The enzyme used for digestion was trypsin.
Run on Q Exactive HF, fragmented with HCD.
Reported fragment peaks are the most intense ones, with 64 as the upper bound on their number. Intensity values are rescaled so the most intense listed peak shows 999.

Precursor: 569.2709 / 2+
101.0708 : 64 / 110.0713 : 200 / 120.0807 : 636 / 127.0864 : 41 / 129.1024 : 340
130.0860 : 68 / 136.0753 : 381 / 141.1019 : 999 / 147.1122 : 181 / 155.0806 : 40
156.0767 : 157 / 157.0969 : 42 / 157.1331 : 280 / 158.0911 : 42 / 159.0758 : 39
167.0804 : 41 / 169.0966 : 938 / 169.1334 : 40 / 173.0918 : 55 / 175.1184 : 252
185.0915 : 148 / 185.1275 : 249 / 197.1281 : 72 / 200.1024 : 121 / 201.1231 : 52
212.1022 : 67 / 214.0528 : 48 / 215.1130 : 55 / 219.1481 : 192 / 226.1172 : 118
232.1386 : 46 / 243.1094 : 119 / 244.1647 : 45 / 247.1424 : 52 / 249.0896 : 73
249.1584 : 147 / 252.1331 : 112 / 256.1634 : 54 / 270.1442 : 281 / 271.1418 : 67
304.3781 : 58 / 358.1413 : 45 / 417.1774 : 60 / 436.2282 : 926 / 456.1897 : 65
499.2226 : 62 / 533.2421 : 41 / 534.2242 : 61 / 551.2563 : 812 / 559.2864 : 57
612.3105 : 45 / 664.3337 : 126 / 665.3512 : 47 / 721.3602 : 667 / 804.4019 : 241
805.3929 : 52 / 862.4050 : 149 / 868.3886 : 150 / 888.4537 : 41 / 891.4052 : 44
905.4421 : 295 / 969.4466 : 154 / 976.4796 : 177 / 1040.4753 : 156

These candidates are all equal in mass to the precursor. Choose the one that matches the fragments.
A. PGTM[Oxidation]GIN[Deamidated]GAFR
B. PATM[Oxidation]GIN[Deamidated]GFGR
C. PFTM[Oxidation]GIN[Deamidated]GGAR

Candidate B.

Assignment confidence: 0.99
Peaks accounted for: a2 141.1019, b2 169.0966, y4 436.2282, y5 551.2563, y7 721.3602, imm. F 120.0807, y9-CH4SO 905.4421, b3 270.1442, y1 175.1184, y8-CH4SO 804.4019, y10-CH4SO 976.4796, y10 1040.4753, y9 969.4466, y8 868.3886, y6 664.3337, b3-H2O 252.1331, internal TM[Oxidation] 249.0896, b5-H2O 456.1897, y5-NH3 534.2242, b4 417.1774, internal AT 173.0918, y2-NH3 215.1130, y2 232.1386, y1-NH3 158.0911, internal AT-H2O 155.0806